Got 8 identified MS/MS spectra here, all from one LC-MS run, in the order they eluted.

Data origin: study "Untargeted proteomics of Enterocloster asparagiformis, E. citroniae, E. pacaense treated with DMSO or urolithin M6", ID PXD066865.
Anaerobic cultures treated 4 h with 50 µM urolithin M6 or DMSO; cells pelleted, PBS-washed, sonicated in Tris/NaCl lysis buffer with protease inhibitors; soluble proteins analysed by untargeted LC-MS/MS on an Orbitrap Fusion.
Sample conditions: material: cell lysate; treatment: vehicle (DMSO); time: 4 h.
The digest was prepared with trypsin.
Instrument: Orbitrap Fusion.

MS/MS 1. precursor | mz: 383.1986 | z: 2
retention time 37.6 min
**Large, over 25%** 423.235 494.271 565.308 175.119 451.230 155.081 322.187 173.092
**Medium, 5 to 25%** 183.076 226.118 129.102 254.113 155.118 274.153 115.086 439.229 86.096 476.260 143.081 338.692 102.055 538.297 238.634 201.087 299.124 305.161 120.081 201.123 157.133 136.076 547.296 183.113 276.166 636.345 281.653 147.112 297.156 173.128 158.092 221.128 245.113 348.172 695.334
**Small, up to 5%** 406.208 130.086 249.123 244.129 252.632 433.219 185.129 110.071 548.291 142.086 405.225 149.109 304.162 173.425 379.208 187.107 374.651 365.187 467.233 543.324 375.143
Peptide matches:
- EAAATFR (0.99)
Residues whose order the peaks leave open: none
Annotated peaks: 102.055 a(1), 115.086 internal AA-CO, 120.081 immonium F, 143.081 internal AA, 158.092 y(1)-NH3, 173.092 a(2), 175.119 y(1), 183.076 b(2)-H2O, 201.087 b(2), 221.128 internal TF-CO, 238.634 y(4)-H2O++, 244.129 a(3), 249.123 internal TF, 254.113 b(3)-H2O, 274.153 y(5)-H2O++, 305.161 y(2)-NH3, 322.187 y(2), 405.225 y(3)-H2O, 406.208 y(3)-NH3, 423.235 y(3), 476.260 y(4)-H2O, 494.271 y(4), 547.296 y(5)-H2O, 565.308 y(5), 636.345 y(6)

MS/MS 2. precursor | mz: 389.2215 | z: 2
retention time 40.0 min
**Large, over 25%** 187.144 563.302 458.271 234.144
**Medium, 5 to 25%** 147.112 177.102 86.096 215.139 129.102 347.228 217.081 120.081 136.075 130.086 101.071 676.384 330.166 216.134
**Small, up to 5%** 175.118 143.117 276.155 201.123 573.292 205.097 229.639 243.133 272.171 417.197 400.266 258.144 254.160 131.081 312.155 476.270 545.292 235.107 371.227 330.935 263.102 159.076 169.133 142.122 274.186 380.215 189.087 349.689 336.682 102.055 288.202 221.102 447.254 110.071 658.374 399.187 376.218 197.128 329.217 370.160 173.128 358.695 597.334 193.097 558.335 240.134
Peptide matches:
- TLSEISK (0.99)
Residues whose order the peaks leave open: none
Annotated peaks: 86.096 immonium L/I, 102.055 immonium E, 129.102 y(1)-H2O, 130.086 y(1)-NH3, 147.112 y(1), 173.128 internal LS-CO, 187.144 a(2), 189.087 internal SE-CO, 197.128 b(2)-H2O, 201.123 internal LS, 215.139 b(2), 216.134 y(2)-H2O, 217.081 internal SE, 234.144 y(2), 243.133 internal EI, 312.155 internal LSE-H2O, 329.217 y(3)-H2O, 330.166 internal LSE, 347.228 y(3), 380.215 precursor-H2O++, 417.197 internal SEIS, 476.270 y(4), 545.292 y(5)-H2O, 563.302 y(5), 658.374 y(6)-H2O, 676.384 y(6)

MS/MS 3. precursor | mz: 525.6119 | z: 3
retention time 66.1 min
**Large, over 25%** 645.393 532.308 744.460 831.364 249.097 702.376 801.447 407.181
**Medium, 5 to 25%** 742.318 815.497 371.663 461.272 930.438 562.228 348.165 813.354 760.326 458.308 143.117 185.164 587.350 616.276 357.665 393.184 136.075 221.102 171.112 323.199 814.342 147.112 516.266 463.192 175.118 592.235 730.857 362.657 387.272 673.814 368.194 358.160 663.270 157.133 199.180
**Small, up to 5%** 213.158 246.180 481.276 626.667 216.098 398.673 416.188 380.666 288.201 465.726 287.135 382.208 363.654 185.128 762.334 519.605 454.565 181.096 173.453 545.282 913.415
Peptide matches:
- NTKGC[+58.0055]PTAVIANTVK (0.90)
Annotated peaks: 143.117 internal AV-CO, 147.112 y(1), 157.133 internal IA-CO, 171.112 internal AV, 185.128 internal IA, 185.164 internal VI-CO, 213.158 internal VI, 216.098 b(2), 246.180 y(2), 287.135 internal ANT, 323.199 y(6)++, 371.663 b(7)-H2O++, 380.666 b(7)++, 407.181 b(8)-H2O++, 416.188 b(8)++, 461.272 y(4), 465.726 b(9)++, 519.605 precursor-H2O+++, 532.308 y(5), 562.228 b(5), 645.393 y(6), 742.318 b(7)-H2O, 744.460 y(7), 760.326 b(7), 813.354 b(8)-H2O, 814.342 b(8)-NH3, 815.497 y(8), 831.364 b(8), 913.415 b(9)-NH3, 930.438 b(9)

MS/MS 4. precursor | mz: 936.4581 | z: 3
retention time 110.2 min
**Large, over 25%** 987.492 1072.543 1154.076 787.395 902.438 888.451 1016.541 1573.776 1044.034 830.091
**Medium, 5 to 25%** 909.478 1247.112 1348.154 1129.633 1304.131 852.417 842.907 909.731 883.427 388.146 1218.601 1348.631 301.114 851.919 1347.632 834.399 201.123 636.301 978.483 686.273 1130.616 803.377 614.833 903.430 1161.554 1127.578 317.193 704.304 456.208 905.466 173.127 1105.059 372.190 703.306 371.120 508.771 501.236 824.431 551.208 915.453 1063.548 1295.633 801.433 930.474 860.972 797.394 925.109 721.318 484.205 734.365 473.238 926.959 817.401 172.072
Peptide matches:
- ISNGEYGLVATEPC[+58.0055]WIKSNQIEAAR (0.90)
Annotated peaks: 172.072 internal NG, 173.127 a(2), 201.123 b(2), 301.114 internal NGE, 317.193 y(3), 372.190 b(4), 388.146 internal SNGE, 473.238 a(5), 484.205 b(5)-NH3, 501.236 b(5), 508.771 y(9)++, 703.306 b(7)-H2O, 721.318 b(7), 787.395 y(13)++, 801.433 y(7), 834.399 b(8), 842.907 y(14)-H2O++, 851.919 y(14)++, 852.417 y(14)++ isotope, 888.451 y(8), 902.438 y(15)++, 915.453 b(9)-H2O, 930.474 precursor-H2O+++, 978.483 y(17)-H2O++, 987.492 y(17)++, 1016.541 y(9), 1044.034 y(18)++, 1063.548 y(19)-H2O++, 1072.543 y(19)++, 1129.633 y(10), 1154.076 y(20)++, 1218.601 y(21)++, 1247.112 y(22)++, 1295.633 y(23)-NH3++, 1304.131 y(23)++, 1347.632 y(24)++, 1573.776 y(13)

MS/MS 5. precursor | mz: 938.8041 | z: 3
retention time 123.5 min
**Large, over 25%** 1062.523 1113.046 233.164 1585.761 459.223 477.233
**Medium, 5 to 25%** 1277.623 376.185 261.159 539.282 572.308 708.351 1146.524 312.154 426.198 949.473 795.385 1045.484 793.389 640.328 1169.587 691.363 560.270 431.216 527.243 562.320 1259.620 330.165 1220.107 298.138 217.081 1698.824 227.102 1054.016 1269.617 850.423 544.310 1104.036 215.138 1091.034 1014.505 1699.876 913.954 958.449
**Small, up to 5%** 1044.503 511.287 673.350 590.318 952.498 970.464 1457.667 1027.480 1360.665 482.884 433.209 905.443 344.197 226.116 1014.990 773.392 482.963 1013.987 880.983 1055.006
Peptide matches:
- FIDTITPEAQLPQTLTSYSPC[+58.0055]FRK (0.90)
Annotated peaks: 215.138 internal TI, 217.081 internal DT, 226.116 internal PQ, 227.102 internal PE, 233.164 a(2), 261.159 b(2), 298.138 internal PEA, 312.154 internal IDT-H2O, 330.165 internal IDT, 376.185 b(3), 426.198 internal PEAQ, 431.216 internal DTIT, 459.223 b(4)-H2O, 477.233 b(4), 539.282 internal PEAQL, 562.320 a(5), 572.308 b(5)-H2O, 590.318 b(5), 673.350 b(6)-H2O, 691.363 b(6), 708.351 y(5), 793.389 y(13)++, 795.385 y(6), 905.443 y(15)-NH3++, 913.954 y(15)++, 949.473 y(16)++, 958.449 y(7), 1013.987 y(17)++, 1027.480 y(8)-H2O, 1045.484 y(8), 1054.016 y(18)-NH3++, 1062.523 y(18)++, 1104.036 y(19)-H2O++, 1113.046 y(19)++, 1146.524 y(9), 1169.587 y(20)++, 1220.107 y(21)++, 1259.620 y(10), 1277.623 y(22)++, 1360.665 y(11), 1585.761 y(13), 1698.824 y(14)

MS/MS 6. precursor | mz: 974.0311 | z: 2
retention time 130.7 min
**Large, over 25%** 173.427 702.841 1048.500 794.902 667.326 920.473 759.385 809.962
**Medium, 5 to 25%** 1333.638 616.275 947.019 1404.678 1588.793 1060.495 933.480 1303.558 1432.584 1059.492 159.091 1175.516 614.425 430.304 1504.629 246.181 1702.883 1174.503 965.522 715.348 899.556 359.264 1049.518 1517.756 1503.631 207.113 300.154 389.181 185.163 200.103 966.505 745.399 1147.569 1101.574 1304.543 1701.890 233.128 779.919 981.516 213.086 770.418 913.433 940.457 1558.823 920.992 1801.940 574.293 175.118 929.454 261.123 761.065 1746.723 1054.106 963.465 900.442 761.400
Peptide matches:
- NVDRTALYDVADAIALVK (0.99)
Residues whose order the peaks leave open: N1-D3, R4-L7, A11-D12, V17-K18
Annotated peaks: 246.181 y(2), 300.154 internal DAI, 359.264 y(3), 430.304 y(4), 574.293 b(10)++, 614.425 y(6), 667.326 b(12)++, 702.841 b(13)++, 759.385 b(14)++, 770.418 b(7), 794.902 b(15)++, 809.962 y(15)++, 899.556 y(9), 933.480 b(8), 965.522 precursor-NH3++, 1048.500 b(9), 1147.569 b(10), 1333.638 b(12), 1404.678 b(13), 1517.756 b(14), 1588.793 b(15), 1701.890 b(16), 1702.883 b(16) isotope

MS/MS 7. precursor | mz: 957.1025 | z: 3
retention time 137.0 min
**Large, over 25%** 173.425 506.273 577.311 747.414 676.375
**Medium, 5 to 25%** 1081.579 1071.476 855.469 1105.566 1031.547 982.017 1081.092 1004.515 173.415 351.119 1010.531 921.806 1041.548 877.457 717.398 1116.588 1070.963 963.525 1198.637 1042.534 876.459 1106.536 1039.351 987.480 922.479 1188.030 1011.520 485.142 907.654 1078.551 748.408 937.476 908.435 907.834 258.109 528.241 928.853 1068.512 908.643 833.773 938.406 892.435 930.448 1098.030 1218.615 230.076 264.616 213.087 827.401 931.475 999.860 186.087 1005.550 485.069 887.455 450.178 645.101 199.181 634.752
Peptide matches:
- NDGAAVDC[+58.0055]TAVDGAADFLTQEAVAPAYR (0.90)
Annotated peaks: 230.076 b(2), 258.109 internal AAD, 506.273 y(4), 528.241 b(6), 577.311 y(5), 676.375 y(6), 747.414 y(7), 876.459 y(8), 877.457 y(8) isotope, 987.480 y(9)-NH3, 1004.515 y(9), 1105.566 y(10)

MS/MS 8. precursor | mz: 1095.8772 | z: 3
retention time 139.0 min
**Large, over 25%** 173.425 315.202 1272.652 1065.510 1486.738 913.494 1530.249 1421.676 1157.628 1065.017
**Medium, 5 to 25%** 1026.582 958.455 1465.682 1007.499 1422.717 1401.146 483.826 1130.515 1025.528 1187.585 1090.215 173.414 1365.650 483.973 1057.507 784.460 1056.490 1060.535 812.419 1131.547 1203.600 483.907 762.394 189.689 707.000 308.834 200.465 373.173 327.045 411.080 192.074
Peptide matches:
- VKESPIGTGFDAYKEEYVDMIEAGILDPAK (0.90)
Residues whose order the peaks leave open: V1-S4, P5-D11, A12-Y13, K14-V18, A23-D27, P28-K30
Annotated peaks: 315.202 y(3), 784.460 y(8), 913.494 y(9), 1007.499 b(18)++, 1026.582 y(10), 1056.490 b(19)-NH3++, 1065.017 b(19)++, 1065.510 b(19)++ isotope, 1090.215 precursor-NH3+++, 1130.515 b(20)++, 1131.547 b(11), 1157.628 y(11), 1272.652 y(12), 1365.650 b(13), 1421.676 y(26)++